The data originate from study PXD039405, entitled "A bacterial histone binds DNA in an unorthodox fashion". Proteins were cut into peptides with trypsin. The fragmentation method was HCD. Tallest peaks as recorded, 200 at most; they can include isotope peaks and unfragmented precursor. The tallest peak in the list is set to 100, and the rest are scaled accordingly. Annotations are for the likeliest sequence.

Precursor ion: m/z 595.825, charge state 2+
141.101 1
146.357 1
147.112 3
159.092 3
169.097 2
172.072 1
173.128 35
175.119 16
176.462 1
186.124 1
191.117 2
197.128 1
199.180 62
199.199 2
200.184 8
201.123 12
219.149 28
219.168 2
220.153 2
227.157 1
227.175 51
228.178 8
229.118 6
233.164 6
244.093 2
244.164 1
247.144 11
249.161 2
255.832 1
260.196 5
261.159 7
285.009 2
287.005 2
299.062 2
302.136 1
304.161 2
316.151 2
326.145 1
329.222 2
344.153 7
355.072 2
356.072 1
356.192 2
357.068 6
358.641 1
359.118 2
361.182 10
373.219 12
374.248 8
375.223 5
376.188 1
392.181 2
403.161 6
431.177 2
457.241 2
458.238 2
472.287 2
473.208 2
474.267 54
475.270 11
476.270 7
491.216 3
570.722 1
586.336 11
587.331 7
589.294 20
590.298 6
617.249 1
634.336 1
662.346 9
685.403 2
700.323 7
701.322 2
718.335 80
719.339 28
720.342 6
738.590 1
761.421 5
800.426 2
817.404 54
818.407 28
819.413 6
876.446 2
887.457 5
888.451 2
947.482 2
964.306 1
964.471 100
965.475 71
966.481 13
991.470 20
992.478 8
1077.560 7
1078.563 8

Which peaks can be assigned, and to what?
m/z 175.119: y1
m/z 304.161: y2
m/z 361.182: y3
m/z 474.267: y4
m/z 589.294: y5
m/z 718.335: y6
m/z 817.404: y7
m/z 964.471: y8
m/z 1077.560: y9
m/z 227.175: b2
m/z 344.153: y3-NH3
m/z 457.241: y4-NH3
m/z 700.323: y6-H2O
m/z 199.180: a2
m/z 219.149: int FV-CO
m/z 229.118: int VE
m/z 233.164: int LF-CO
m/z 247.144: int FV
m/z 261.159: int LF
m/z 376.188: int FVE
m/z 491.216: int FVED
m/z 200.184: a2 isotope
m/z 220.153: int FV-CO isotope
m/z 228.178: b2 isotope
m/z 475.270: y4 isotope
m/z 590.298: y5 isotope
m/z 701.322: y6-H2O isotope
m/z 719.339: y6 isotope
m/z 720.342: y6 2nd isotope
m/z 818.407: y7 isotope
m/z 819.413: y7 2nd isotope
m/z 965.475: y8 isotope
m/z 966.481: y8 2nd isotope
m/z 1078.563: y9 isotope

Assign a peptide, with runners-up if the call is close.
{"LLFVEDIGER": 0.99}
Probably co-isolated: SLDDVWTDIK (2+, m/z 596.30): y1 147.112, b2 201.123, y2 260.196, b3 316.151, y3 375.223, b4 431.177, y4 476.270, y5 662.346, y6 761.421, y7 876.446, y8 991.470